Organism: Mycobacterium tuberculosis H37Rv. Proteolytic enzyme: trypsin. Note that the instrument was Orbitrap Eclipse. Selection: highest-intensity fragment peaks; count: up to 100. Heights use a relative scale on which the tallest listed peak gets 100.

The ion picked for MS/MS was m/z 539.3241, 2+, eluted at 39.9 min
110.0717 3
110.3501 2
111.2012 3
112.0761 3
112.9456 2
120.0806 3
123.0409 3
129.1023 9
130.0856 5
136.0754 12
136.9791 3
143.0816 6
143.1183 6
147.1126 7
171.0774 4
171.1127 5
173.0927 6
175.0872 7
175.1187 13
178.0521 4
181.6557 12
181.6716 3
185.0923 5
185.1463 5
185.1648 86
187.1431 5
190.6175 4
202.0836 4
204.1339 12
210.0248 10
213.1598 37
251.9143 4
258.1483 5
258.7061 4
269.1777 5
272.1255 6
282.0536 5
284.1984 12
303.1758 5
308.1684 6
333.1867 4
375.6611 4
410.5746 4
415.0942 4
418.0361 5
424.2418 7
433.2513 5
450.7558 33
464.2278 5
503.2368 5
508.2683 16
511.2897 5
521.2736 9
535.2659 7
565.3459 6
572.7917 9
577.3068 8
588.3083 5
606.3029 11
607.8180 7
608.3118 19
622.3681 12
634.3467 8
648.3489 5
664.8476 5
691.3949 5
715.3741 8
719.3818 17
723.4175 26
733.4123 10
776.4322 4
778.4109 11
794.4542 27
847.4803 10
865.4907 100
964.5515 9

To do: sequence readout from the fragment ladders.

Neutral mass 1076.634 Da (precursor m/z 539.3241, 2+).

The y series goes from the C-terminus, and its starting value is water plus a proton (19.018):
y1 147.1126: +128.0948 = K
y? 565.3459: +418.2333 = an unread stretch
y? 622.3681: +57.0222 = G
y? 723.4175: +101.0494 = T
y? 794.4542: +71.0367 = A
y? 865.4907: +71.0365 = A
y? 964.5515: +99.0608 = V
The gap from the last y ion to the whole peptide (MH+) is 113.09, which corresponds to L/I

The b series goes from the N-terminus, and its starting value is a proton (1.007):
b2 213.1598: +212.1525 = a gap that fits L/I + V (order open)
b3 284.1984: +71.0386 = A

From these steps alone: LVAATG<418.2333>K. Any L could be I.

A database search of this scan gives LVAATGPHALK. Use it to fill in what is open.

PHAL accounts for the 418.2333 gap (calc. 418.233).
Calculated mass 1076.634 Da; observed 1076.634 Da.

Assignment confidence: 0.99
Peak assignments: imm(H) (110.0717), y1-H2O (129.1023), y1-NH3 (130.0856), internal-AA (143.0816), internal-VA-CO (143.1183), y1 (147.1126), internal-VA (171.1127), internal-AT (173.0927), a2 (185.1648), b2 (213.1598), b3 (284.1984), y6-NH3++ (303.1758), y9-H2O++ (424.2418), y9++ (433.2513), y5 (565.3459), y6 (622.3681), y7 (723.4175), y8 (794.4542), y9-H2O (847.4803), y9 (865.4907), y10 (964.5515)